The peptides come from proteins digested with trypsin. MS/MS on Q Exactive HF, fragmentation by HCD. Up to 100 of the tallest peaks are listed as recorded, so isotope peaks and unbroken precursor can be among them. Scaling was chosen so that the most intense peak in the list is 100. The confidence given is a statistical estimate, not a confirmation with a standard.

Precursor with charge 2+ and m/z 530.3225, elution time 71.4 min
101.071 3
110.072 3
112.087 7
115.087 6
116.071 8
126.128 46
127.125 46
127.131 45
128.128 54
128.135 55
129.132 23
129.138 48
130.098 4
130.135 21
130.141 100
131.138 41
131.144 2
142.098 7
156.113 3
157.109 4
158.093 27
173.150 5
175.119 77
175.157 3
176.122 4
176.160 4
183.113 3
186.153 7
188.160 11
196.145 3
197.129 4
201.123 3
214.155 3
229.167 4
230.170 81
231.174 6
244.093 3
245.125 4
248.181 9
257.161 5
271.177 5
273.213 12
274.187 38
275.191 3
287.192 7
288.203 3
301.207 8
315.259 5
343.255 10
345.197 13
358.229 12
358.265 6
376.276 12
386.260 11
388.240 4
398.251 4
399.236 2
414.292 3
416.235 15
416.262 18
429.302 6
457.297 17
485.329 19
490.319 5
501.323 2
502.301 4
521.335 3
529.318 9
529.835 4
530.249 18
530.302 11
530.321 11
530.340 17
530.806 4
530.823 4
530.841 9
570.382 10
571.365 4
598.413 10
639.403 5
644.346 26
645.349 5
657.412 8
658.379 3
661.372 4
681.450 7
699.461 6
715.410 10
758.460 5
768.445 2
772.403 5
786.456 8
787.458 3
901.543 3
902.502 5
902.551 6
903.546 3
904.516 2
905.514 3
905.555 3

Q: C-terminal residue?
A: Arginine (R).

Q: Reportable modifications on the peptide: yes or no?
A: Yes, it is modified: a TMT 6/10/11-plex tag on the N-terminus.

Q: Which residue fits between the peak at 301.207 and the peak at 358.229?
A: The observed gap, 57.022, agrees with the residue mass of glycine (G), 57.021.

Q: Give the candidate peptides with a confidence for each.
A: (tmt)-AGVLSEVR 98%

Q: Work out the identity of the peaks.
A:
130.141	reporter
230.170	whole tag
175.119	y1
128.135	reporter
128.128	reporter
129.138	reporter
126.128	reporter
127.125	reporter
127.131	reporter
131.138	reporter
274.187	y2
158.093	y1-NH3
129.132	reporter
130.135	reporter
457.297	b3
358.229	b2
273.213	a1
530.321	prec^2+
570.382	b4
786.456	b6
301.207	b1
657.412	b5
112.087	R-NH3 immonium
429.302	a3
231.174	whole tag 13C
639.403	b5-H2O
257.161	y2-NH3
758.460	a6
157.109	y1-H2O
176.122	y1 13C
530.823	prec^2+ 13C
275.191	y2 13C
787.458	b6 13C
768.445	b6-H2O
131.144	reporter

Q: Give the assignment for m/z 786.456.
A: m/z 786.456 corresponds to b6, i.e. the first 6 residues (AGVLSE), charge 1+.

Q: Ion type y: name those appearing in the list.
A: y1 and y2.

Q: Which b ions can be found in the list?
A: b1, b2, b3, b4, b5 and b6.